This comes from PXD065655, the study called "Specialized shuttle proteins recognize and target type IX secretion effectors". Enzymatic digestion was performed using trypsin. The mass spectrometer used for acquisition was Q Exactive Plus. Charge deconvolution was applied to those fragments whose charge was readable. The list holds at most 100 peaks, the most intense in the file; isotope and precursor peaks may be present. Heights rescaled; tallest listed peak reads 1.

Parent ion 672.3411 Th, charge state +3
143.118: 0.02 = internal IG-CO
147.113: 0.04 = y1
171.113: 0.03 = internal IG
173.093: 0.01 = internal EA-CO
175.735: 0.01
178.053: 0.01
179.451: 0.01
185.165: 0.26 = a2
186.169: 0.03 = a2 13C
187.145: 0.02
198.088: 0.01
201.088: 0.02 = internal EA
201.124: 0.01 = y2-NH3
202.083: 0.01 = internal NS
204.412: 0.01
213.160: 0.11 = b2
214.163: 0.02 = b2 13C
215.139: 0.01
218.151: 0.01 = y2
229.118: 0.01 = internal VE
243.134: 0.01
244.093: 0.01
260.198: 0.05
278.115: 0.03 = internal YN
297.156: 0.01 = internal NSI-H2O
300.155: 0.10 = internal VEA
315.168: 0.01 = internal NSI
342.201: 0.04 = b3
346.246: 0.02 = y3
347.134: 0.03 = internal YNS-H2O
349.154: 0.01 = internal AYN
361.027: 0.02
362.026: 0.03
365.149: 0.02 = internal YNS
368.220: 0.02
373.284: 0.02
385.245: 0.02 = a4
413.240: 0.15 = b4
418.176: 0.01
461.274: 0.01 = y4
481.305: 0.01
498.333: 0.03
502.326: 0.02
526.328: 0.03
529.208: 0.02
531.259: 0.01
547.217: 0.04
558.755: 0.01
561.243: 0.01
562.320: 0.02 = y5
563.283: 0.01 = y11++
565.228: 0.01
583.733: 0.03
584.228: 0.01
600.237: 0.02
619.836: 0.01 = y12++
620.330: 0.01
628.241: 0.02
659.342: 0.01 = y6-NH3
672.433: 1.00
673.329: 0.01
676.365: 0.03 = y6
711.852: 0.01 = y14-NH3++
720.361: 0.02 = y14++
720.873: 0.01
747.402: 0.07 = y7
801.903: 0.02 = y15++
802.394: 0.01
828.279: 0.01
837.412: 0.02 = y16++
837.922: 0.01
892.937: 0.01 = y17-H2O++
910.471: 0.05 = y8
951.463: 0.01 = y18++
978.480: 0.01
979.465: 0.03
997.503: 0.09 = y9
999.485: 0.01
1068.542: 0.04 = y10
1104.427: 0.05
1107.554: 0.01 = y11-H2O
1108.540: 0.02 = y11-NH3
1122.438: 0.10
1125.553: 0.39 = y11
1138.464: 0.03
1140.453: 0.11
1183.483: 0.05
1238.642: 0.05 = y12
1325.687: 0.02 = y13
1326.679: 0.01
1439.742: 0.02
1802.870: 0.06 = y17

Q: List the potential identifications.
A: IVEAYNSIGASYANTDKAK (confidence 85%); else VIEAYNSIGASYANTDKAK (confidence 15%)

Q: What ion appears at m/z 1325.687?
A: m/z 1325.687: y13, the last 13 residues (SIGASYANTDKAK), charge 1+.

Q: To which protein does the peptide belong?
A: Tetratricopeptide repeat-containing protein (SAMN05444388_1117, A0A1M5T6F1), residues 512 to 530.

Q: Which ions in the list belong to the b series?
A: b2, b3 and b4.

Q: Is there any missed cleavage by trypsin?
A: Yes, 1: after K17.